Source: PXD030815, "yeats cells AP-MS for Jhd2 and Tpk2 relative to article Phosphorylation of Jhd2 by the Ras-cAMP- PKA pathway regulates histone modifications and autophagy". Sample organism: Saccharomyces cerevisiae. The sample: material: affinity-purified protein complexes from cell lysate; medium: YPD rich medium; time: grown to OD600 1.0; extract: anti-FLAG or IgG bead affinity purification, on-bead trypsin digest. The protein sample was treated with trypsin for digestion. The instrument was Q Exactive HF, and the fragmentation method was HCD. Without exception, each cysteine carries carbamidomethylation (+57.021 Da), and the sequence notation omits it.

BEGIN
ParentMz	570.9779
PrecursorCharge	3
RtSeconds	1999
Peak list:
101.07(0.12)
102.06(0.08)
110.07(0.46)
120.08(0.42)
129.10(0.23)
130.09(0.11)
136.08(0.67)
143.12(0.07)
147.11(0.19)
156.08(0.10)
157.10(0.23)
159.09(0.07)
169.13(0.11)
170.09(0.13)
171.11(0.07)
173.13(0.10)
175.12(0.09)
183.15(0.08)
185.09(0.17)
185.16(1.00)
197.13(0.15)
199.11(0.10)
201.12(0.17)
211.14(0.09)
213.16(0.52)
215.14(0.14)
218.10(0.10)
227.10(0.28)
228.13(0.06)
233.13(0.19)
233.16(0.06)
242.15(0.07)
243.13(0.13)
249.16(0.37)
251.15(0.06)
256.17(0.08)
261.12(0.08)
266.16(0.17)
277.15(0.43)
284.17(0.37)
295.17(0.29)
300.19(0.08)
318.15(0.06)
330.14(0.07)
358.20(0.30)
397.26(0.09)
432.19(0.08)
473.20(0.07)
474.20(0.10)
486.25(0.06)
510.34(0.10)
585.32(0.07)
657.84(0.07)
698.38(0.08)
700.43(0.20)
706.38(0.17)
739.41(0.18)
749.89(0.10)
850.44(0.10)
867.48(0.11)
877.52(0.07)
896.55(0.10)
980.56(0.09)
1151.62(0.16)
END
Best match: VLSPYGNLQNDLIHK
Est. probability: 0.99
Chemical formula: C77H123N21O23
Theoretical neutral mass: 1709.9101 Da
Mass error: +1.1 ppm
Backbone bonds with an ion: 11 of 14
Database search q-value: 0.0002
Organism: Saccharomyces cerevisiae
Observed mass: 1709.912 Da
Cleavage: one end was not made by the enzyme
Annotation: 101.07 (imm Q), 110.07 (imm H), 129.10 (y1-H2O), 130.09 (y1-NH3), 136.08 (imm Y), 147.11 (y1), 157.10 (internal SP-CO), 173.13 (internal LS-CO), 185.09 (internal SP), 185.16 (a2), 201.12 (internal LS), 213.16 (b2), 228.13 (internal NL), 242.15 (internal LQ), 251.15 (internal IH), 266.16 (y2-H2O), 284.17 (y2), 300.19 (b3), 318.15 (internal PYG), 397.26 (y3), 432.19 (internal PYGN), 510.34 (y4), 657.84 (y11^2), 706.38 (y12^2), 739.41 (y6), 749.89 (y13^2), 850.44 (y7-NH3), 867.48 (y7), 980.56 (y8), 1151.62 (y10)